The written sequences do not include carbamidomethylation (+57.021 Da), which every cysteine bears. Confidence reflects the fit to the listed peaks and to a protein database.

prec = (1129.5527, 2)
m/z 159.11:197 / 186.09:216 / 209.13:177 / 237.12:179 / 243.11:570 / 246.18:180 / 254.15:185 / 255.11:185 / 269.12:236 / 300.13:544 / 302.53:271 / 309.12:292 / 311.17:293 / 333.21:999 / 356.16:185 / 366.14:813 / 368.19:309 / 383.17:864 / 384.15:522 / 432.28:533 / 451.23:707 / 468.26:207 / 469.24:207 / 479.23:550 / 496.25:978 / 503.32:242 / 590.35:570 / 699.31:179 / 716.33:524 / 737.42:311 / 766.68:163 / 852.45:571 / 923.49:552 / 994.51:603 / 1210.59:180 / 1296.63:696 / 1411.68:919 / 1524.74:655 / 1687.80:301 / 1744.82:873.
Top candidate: GGQGTIGYIDSSQAADFSAVSVK 99%
Modifications: none | Calculated mass: 2257.0863 Da | Matched intensity: 69% | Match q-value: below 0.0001 | Observed mass: 2257.091 Da
Fragment matches:
y2 246.18
y3 333.21
y4 432.28
y5 503.32
y6 590.35
y7 737.42
y8 852.45
y9 923.49
y10 994.51
y13 1296.63
y14 1411.68
y15 1524.74
y16 1687.80
y17 1744.82
b3 243.11
b4 300.13
b5-H2O 383.17
b5-NH3 384.15
b6-H2O 496.25
b8-H2O 716.33
internal-GQ 186.09

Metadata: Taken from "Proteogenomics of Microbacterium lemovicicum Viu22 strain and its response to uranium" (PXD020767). The sample was obtained from Microbacterium sp. LEw-1055. The peptides come from proteins digested with trypsin. Instrument | Q Exactive HF.